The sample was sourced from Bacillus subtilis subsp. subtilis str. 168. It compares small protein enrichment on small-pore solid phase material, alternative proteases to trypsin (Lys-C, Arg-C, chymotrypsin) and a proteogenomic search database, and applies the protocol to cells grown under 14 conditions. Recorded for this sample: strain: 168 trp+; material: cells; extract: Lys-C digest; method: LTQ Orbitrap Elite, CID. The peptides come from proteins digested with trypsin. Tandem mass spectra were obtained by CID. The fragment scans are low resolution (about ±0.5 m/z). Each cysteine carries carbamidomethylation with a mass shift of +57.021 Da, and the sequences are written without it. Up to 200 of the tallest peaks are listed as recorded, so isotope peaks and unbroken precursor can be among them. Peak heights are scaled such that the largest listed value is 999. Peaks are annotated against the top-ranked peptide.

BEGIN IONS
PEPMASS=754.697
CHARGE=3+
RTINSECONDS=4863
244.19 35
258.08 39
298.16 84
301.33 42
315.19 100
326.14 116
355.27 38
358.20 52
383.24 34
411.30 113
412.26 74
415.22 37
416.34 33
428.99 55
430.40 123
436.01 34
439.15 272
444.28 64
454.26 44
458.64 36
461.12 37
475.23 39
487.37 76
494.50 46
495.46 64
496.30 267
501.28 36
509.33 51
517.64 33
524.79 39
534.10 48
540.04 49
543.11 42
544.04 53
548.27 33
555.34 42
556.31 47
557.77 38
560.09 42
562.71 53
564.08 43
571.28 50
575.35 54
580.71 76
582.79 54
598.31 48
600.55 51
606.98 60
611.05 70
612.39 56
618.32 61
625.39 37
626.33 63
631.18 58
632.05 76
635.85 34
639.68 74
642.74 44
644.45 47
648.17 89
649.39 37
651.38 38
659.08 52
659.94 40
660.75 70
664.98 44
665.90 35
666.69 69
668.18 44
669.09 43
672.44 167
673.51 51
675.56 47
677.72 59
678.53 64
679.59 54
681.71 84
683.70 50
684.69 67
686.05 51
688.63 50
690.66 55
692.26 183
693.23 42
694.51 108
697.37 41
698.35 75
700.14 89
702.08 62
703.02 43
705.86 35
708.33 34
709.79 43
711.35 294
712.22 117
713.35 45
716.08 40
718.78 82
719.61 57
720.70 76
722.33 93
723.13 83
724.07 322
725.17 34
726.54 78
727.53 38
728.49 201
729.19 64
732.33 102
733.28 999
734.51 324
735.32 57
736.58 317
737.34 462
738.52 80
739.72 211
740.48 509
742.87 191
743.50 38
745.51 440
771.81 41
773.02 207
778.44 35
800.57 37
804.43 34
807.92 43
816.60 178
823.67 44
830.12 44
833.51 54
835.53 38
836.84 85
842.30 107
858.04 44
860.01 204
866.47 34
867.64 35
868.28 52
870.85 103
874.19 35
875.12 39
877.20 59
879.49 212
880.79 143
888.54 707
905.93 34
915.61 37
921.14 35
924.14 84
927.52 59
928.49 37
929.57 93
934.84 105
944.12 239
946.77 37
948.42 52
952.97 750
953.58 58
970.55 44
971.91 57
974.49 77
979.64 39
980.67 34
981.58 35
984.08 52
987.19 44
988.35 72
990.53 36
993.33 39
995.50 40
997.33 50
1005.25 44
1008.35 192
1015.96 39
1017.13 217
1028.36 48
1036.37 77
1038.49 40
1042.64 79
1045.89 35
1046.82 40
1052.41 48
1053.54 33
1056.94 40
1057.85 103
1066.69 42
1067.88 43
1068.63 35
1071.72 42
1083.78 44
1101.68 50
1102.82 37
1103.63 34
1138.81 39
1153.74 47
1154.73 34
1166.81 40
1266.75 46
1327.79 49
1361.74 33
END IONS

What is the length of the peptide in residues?
19 residues in total.

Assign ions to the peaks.
724.07 y12^2 | 773.02 y13^2 | 816.60 y14^2 | 860.01 y15^2 | 888.54 y16^2 | 952.97 y17^2 | 1017.13 y18^2 | 631.18 b5 | 929.57 b8 | 1028.36 b9 | 732.33 y6-H2O | 733.28 y6-NH3 | 879.49 y16-H2O^2 | 944.12 b16^2 or y17-H2O^2

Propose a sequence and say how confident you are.
1) [Carbamyl]-WQEGSSPNVLENKNPYTQK [85%]